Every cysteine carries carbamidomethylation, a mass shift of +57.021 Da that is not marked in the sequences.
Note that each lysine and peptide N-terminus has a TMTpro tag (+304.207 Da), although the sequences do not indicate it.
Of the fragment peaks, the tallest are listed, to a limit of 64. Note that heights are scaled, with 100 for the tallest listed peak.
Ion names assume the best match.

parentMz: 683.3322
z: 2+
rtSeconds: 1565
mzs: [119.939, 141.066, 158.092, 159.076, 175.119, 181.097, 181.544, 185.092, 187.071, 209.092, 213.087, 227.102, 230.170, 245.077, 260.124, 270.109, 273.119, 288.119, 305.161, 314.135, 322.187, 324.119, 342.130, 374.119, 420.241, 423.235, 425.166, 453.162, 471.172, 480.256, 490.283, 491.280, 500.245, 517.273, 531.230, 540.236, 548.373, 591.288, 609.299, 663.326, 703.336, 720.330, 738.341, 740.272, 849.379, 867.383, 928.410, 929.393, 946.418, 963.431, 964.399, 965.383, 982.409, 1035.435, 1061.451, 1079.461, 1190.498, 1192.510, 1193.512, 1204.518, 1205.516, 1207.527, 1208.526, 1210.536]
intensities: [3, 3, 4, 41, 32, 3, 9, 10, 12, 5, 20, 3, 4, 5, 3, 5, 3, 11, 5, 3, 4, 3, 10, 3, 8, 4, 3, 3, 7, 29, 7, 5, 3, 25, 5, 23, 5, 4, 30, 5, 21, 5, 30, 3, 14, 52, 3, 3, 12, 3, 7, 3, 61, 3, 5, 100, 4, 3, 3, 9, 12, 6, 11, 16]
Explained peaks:
175.119 y1 +R
517.273 y4 +NLD
703.336 y6 +AD
946.418 y8 +QD
420.241 b1 +D
663.326 b3 +QD
963.431 b6 +ADN
158.092 y1-NH3
273.119 y2-NH3
500.245 y4-NH3
928.410 y8-H2O
929.393 y8-NH3
Interpretation: DQDADNLDR - confident, 99%
Elemental formula: C48[13C]7H89N15[15N]2O23
Calculated mass: 1364.6493 Da
Error: +0.4 ppm
Matched intensity: 16%
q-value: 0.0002
Protein's organism: Mus musculus
Neutral mass: 1364.650 Da
Residues whose order the peaks leave open: Q2-D3, A4-D5, L7-D8

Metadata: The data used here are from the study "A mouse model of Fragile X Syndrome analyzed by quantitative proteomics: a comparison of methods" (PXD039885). The sample was sourced from Mus musculus. Cryopulverized cerebellum lysed by sonication, DTT/CAA, SP3 cleanup and on-bead Trypsin/LysC digestion; TMTpro labeling and high pH reverse phase fractionation; EASY-nLC 1200, 50 cm EASY-Spray column, Orbitrap Eclipse with MS2, SPS-MS3 or RTS-MS3 acquisition. Sample details: material: cerebellum; tmt mix: wild type and Fmr1 knockout. The protein sample was treated with trypsin for digestion. Which instrument and fragmentation? Orbitrap Eclipse and HCD.